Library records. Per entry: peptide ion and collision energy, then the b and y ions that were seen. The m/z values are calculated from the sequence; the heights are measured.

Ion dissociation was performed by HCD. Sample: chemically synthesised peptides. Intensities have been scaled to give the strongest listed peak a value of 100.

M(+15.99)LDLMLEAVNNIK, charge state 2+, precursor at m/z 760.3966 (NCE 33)
	147.113 32 "y1"
	260.197 8 "y2"
	261.127 80 "b2"
	374.240 11 "y3"
	376.154 100 "b3"
	488.283 38 "y4"
	489.238 34 "b4"
	587.351 21 "y5"
	620.278 12 "b5"
	658.388 35 "y6"
	733.362 4 "b6"
	787.431 53 "y7"
	900.515 67 "y8"
	933.442 4 "b8"
	1031.555 48 "y9"
	1144.639 22 "y10"
	1259.666 30 "y11"
	1372.750 3 "y12"

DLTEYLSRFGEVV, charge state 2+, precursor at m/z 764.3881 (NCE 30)
	118.086 14 "y1"
	217.155 78 "y2"
	229.118 77 "b2"
	330.166 45 "b3"
	346.197 3 "y3"
	403.219 3 "y4"
	459.209 29 "b4"
	489.748 7 "b8++"
	550.287 13 "y5"
	563.282 2 "b9++"
	591.793 12 "b10++"
	622.272 24 "b5"
	650.333 3 "y11++"
	656.314 13 "b11++"
	705.849 3 "b12++"
	706.388 31 "y6"
	735.356 10 "b6"
	793.420 100 "y7"
	822.388 4 "b7"
	906.504 86 "y8"
	978.489 61 "b8"
	1069.568 96 "y9"
	1125.557 21 "b9"
	1182.579 20 "b10"
	1198.610 40 "y10"
	1299.658 24 "y11"
	1311.622 83 "b11"
	1410.690 5 "b12"

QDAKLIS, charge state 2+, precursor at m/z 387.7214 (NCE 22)
	106.050 100 "y1"
	219.134 31 "y2"
	244.093 11 "b2"
	266.179 1 "y5++"
	278.658 1 "b5++"
	315.130 3 "b3"
	332.218 3 "y3"
	335.200 15 "b6++"
	443.225 6 "b4"
	460.313 10 "y4"
	531.350 27 "y5"
	556.309 17 "b5"
	646.377 19 "y6"
	669.393 13 "b6"

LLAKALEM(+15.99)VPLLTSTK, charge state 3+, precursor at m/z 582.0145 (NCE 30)
	147.113 2 "y1"
	227.175 15 "b2"
	248.160 1 "y2"
	298.213 2 "b3"
	335.193 3 "y3"
	370.239 3 "b7++"
	380.234 34 "y7++"
	426.307 1 "b4"
	429.768 2 "y8++"
	436.240 7 "y4"
	443.757 14 "b8++"
	497.345 1 "b5"
	549.324 12 "y5"
	610.429 3 "b6"
	662.408 8 "y6"
	723.915 2 "y13++"
	739.471 10 "b7"
	759.461 100 "y7"
	815.976 8 "y15++"
	858.529 5 "y8"
	886.507 20 "b8"
	985.575 7 "b9"
	1005.565 2 "y9"
	1134.608 1 "y10"
	1318.729 2 "y12"

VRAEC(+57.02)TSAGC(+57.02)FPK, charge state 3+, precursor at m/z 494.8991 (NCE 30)
	147.113 35 "y1"
	228.632 6 "b4++"
	244.166 52 "y2"
	256.177 6 "b2"
	308.647 10 "b5++"
	340.165 7 "y6++"
	391.234 19 "y3"
	456.257 49 "b4"
	551.265 13 "y4"
	608.286 100 "y5"
	616.287 40 "b5"
	679.323 83 "y6"
	717.335 22 "b6"
	766.355 47 "y7"
	804.367 10 "b7"
	867.403 11 "y8"

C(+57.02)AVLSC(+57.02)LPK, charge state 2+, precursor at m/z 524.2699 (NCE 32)
	147.113 33 "y1"
	232.075 100 "b2"
	244.166 85 "y2"
	331.143 72 "b3"
	357.250 12 "y3"
	359.202 1 "y6++"
	444.228 3 "b4"
	517.280 13 "y4"
	531.260 1 "b5"
	604.312 61 "y5"
	691.290 1 "b6"
	717.396 91 "y6"
	816.465 86 "y7"
	887.502 17 "y8"

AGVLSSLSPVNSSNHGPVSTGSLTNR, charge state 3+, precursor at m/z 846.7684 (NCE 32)
	129.066 2 "b2"
	175.119 8 "y1"
	228.134 73 "b3"
	289.162 4 "y2"
	341.218 10 "b4"
	390.210 6 "y3"
	428.250 7 "b5"
	503.294 3 "y4"
	515.282 5 "b6"
	516.278 2 "y10++"
	544.788 1 "y11++"
	590.326 4 "y5"
	613.318 6 "y12++"
	628.366 2 "b7"
	647.347 9 "y6"
	670.339 3 "y13++"
	713.855 3 "y14++"
	715.398 2 "b8"
	748.395 10 "y7"
	757.371 9 "y15++"
	814.393 20 "y16++"
	835.427 19 "y8"
	863.927 4 "y17++"
	912.453 100 "y18++"
	934.495 3 "y9"
	955.969 80 "y19++"
	1012.511 24 "y20++"
	1031.548 24 "y10"
	1056.027 32 "y21++"
	1088.569 46 "y11"
	1099.543 50 "y22++"
	1156.085 9 "y23++"
	1225.628 14 "y12"
	1339.671 5 "y13"
	1426.703 5 "y14"
	1513.735 4 "y15"
	1627.778 4 "y16"
	1726.847 1 "y17"
	1823.899 2 "y18"